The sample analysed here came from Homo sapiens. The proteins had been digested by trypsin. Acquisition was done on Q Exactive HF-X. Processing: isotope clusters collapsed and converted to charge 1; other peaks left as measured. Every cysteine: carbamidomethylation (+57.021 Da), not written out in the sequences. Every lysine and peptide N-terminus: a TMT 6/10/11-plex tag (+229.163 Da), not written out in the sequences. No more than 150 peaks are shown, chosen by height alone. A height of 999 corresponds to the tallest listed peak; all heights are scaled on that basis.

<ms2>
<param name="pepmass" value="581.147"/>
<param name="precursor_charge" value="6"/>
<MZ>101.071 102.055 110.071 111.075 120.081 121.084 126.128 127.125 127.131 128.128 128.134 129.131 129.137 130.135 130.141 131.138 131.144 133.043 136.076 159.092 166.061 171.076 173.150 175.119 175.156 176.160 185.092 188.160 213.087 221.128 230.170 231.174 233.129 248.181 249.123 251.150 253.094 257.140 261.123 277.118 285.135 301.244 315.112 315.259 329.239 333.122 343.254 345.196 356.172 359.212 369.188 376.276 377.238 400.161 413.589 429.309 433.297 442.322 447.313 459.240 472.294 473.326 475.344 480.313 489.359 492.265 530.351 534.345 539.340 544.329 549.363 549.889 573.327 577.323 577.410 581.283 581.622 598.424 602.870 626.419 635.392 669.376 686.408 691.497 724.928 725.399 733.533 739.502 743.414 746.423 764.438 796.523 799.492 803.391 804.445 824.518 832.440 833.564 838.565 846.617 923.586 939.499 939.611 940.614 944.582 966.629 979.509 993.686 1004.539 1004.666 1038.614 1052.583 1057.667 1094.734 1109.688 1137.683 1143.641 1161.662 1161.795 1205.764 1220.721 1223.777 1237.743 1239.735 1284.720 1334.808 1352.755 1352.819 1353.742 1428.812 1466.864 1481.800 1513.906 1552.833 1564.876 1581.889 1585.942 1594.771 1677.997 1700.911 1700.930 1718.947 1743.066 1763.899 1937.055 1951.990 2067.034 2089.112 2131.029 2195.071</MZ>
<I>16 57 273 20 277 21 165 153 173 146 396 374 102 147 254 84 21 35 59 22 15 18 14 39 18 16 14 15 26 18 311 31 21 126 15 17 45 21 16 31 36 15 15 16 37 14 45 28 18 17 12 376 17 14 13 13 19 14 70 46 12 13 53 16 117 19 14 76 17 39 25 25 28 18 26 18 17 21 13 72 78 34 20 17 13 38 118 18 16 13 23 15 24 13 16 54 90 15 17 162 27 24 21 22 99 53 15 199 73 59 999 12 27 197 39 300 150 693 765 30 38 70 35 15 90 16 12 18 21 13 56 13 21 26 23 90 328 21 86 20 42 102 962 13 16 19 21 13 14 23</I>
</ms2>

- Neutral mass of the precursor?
  Taking the proton mass 1.00728 off the m/z and then multiplying by 6 gives 3480.838 Da.

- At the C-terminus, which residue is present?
  The residue is lysine (K).

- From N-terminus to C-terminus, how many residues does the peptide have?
  Residue count: 23.

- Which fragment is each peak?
  imm(E) (102.055); imm(H) (110.071); imm(H) isotope (111.075); imm(F) (120.081); imm(F) isotope (121.084); reporter ion (126.128); reporter ion (127.125); reporter ion (127.131); reporter ion (128.128); reporter ion (128.134); reporter ion (129.131); reporter ion (129.137); reporter ion (130.135); reporter ion (130.141); reporter ion (131.138); reporter ion (131.144); imm(C(cam)) (133.043); intact tag (230.170); intact tag isotope (231.174); internal-CTA-18 (315.112); a1 (315.259); internal-CTA (333.122); b1 (343.254); internal-AFH (356.172); y1 (376.276); internal-FHD (400.161); b2 (442.322); b3 (598.424); y8-18^2 (724.928); y2 (733.533); a5 (796.523); b5 (824.518); y3 (846.617); b6 (923.586); y4 (993.686); b7 (1038.614); y5 (1094.734); a8 (1109.688); b8 (1137.683); y6-18 (1205.764); b9-64 (1220.721); y6 (1223.777); b9 (1284.720); y7-18 (1334.808); y7 (1352.819); y8 (1466.864); b11-64 (1481.800); b12-64 (1552.833); y9-17 (1564.876); y9 (1581.889); y10-18 (1700.930); y10 (1718.947); b13 (1763.899); y12 (1937.055); b15-64 (1951.990); b17-64 (2195.071)

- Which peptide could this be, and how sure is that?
  LVRPEVDVM[Oxidation]CTAFHDNEETFLKK 99%

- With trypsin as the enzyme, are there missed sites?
  Yes; the enzyme missed 1, after K22.

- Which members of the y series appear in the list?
  y1, y2, y3, y4, y5, y6, y7, y8, y9, y10 and y12.

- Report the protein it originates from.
  Albumin (ALB, P02768), residues 139 to 161.